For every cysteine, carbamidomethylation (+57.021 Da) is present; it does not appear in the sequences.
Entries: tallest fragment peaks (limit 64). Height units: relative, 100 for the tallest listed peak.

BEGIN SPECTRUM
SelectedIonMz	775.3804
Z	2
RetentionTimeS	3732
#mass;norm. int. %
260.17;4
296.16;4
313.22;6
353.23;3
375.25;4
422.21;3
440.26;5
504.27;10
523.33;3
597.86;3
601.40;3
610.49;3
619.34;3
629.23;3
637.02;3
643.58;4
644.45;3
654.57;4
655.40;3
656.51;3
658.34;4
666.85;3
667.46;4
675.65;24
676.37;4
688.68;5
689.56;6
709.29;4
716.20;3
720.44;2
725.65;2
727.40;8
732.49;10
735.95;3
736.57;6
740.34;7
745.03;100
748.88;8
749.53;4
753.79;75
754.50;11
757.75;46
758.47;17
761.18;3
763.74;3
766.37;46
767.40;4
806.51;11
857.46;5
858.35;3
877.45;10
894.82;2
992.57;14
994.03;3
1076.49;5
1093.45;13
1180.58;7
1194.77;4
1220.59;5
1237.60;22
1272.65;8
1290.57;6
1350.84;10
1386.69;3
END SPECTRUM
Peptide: QAIGSTDAMK[+43.0058]EDLK [90%]
Molecular formula: C63H108N18O25S
Monoisotopic mass: 1548.7454 Da
Error: +0.6 ppm
Explained intensity: 35%
Backbone bonds with an ion: 10 of 13
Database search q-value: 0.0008
Source protein: Trigger factor (tig, P80698)
Fragment matches:
766.37  parent-H2O++
1237.60  y11
992.57  y8
1093.45  y9
806.51  y6
877.45  y7
1350.84  y12
504.27  y4
727.40  b8-NH3
1272.65  b12-H2O
1180.58  y10
1290.57  b12
313.22  b3
1220.59  y11-NH3
440.26  b5-NH3
1076.49  y9-NH3
857.46  b9-H2O
296.16  b3-NH3
375.25  y3
658.34  y5-NH3
260.17  y2
619.34  y11++
353.23  b4-NH3
1386.69  b13-NH3

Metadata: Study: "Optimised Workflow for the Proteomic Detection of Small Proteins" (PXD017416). The biological material was derived from Bacillus subtilis subsp. subtilis str. 168. Experimental condition: strain: 168 trp+; material: cells; extract: Lys-C digest; method: LTQ Orbitrap Elite, CID. Fragment ions were generated by CID. Expect fragment mass errors of up to 0.5 m/z.